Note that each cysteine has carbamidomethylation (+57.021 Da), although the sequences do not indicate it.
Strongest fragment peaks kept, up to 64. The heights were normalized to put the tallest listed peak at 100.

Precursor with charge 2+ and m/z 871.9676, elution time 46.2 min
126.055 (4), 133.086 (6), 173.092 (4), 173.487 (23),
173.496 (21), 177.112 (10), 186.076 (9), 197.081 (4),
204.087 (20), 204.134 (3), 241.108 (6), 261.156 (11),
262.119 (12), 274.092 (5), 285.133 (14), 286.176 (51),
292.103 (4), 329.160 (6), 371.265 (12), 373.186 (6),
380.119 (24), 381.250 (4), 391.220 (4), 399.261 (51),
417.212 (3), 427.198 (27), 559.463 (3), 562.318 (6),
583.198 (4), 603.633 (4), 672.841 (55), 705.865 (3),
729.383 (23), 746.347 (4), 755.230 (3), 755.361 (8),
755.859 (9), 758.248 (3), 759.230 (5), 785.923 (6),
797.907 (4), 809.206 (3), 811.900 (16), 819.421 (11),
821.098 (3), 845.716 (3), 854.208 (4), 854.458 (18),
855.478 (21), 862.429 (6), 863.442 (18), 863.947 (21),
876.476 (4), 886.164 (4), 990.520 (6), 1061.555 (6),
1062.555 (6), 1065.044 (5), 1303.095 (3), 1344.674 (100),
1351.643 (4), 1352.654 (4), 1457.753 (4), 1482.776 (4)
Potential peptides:
- TALLPDAANSNITSIGGK (99%)
Explained intensity: 47%
Backbone bonds with an ion: 9 of 17
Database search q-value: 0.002
Measured neutral mass: 1741.921 Da
Peptide ends: one end was not made by the enzyme
Fragment matches:
1344.67  y(14)+
672.84  y(14)++
399.26  b(4)+
286.18  b(3)+
729.38  y(15)++
371.27  a(4)+
261.16  y(3)+
1062.56  y(11)+ 13C
1061.56  y(11)+
562.32  y(6)+
785.92  y(16)++
990.52  y(10)+
1482.78  b(15)+
173.09  b(2)+
876.48  y(9)+
381.25  b(4)-H2O+
1457.75  y(15)+
204.13  y(2)+

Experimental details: Digested with trypsin. The instrument was Orbitrap Fusion, and the fragmentation method was HCD.